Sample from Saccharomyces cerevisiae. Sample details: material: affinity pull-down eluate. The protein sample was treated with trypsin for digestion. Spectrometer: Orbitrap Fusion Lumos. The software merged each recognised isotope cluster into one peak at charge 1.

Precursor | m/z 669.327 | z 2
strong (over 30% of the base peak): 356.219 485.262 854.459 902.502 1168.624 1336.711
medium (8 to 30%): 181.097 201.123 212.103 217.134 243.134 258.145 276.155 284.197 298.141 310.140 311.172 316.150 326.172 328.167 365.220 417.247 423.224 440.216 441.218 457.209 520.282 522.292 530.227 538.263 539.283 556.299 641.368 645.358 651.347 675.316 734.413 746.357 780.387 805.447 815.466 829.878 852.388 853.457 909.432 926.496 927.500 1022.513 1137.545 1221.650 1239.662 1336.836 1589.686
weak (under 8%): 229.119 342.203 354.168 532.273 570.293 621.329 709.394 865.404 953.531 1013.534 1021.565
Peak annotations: y4 = 538.26, y5 +L = 651.35, y6 +E = 780.39, y7 +E = 909.43, y8 +L = 1022.51, y9 +D = 1137.55, b2 +SL = 201.12, b3 +D = 316.15, b3-H2O = 298.14
Top hit: SLDLEELSEFR
How sure: 85%
Could also be: anything else (15%)
PTMs: none; Molecular formula: C58H92N14O22; Monoisotopic mass: 1336.6511 Da; Explained intensity: 14%; Bonds covered: 6 of 10; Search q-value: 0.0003; Peptide ends: one end was not made by the enzyme